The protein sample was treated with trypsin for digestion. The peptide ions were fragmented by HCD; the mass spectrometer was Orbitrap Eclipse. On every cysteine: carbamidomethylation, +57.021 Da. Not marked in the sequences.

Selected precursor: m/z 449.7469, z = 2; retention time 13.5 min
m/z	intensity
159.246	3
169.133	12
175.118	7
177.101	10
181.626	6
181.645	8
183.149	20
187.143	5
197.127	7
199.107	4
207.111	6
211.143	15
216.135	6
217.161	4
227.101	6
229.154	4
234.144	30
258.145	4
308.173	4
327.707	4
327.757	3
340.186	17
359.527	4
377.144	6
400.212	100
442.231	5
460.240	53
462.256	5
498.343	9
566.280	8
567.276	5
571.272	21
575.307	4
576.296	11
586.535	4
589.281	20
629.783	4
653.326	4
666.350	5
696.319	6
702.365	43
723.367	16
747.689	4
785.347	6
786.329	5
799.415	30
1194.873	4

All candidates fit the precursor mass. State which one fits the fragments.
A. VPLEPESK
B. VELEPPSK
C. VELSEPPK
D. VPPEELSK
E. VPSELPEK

It is A, VPLEPESK.

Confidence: 0.99
Peak labels: 234.144 is y2+ | 460.240 is y4+ | 589.281 is y5+ | 702.365 is y6+ | 799.415 is y7+ | 400.212 is y7++ | 197.127 is b2+ | 216.135 is y2-H2O+ | 442.231 is y4-H2O+ | 571.272 is y5-H2O+ | 169.133 is a2+ | 183.149 is internal PL-CO | 199.107 is internal EP-CO | 211.143 is internal PL | 227.101 is internal EP | 340.186 is internal PLE | 566.280 is internal PLEPE